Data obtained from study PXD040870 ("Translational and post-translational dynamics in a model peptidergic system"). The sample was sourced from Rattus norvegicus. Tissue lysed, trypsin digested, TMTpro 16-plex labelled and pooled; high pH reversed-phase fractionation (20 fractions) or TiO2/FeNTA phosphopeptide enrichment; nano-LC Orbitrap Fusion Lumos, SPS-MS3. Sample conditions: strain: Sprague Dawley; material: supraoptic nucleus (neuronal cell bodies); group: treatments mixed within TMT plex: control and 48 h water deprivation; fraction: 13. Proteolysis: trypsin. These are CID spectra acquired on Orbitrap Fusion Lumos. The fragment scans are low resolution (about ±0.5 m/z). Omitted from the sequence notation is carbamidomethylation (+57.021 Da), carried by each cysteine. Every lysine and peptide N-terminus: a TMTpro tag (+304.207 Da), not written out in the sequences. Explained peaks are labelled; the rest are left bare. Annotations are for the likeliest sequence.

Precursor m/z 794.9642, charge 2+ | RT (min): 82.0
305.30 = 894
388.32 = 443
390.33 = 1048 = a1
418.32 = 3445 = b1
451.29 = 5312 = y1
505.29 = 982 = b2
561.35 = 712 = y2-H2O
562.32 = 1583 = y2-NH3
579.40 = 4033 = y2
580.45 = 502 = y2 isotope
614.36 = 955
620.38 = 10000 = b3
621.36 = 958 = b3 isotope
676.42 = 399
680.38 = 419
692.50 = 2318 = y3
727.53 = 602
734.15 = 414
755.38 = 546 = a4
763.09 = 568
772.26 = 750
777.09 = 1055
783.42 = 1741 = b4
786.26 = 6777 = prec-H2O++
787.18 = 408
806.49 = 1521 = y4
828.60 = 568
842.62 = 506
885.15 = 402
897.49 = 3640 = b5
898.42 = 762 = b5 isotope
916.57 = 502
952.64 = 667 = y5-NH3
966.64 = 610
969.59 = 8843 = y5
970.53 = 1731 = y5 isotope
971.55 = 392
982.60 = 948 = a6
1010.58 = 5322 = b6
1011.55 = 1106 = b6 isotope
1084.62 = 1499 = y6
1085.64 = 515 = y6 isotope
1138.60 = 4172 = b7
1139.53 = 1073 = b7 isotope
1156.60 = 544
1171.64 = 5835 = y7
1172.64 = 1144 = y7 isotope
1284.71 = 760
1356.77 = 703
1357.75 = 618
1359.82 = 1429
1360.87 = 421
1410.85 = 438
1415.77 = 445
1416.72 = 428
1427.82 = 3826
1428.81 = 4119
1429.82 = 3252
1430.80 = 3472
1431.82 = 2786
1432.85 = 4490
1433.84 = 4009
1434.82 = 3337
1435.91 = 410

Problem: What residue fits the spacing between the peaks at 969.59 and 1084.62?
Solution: The spacing comes out at 115.03. That corresponds to aspartate (D), residue mass 115.03.

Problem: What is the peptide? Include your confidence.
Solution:
  LSDYNIQK [0.99]

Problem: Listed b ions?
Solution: b1, b2, b3, b4, b5, b6 and b7.

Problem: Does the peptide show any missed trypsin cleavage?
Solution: Zero missed sites.

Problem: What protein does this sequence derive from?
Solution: Ubiquitin-ribosomal protein eL40 fusion protein (Uba52, P62986), residues 56 to 63; number of other genes with the same peptide: 13.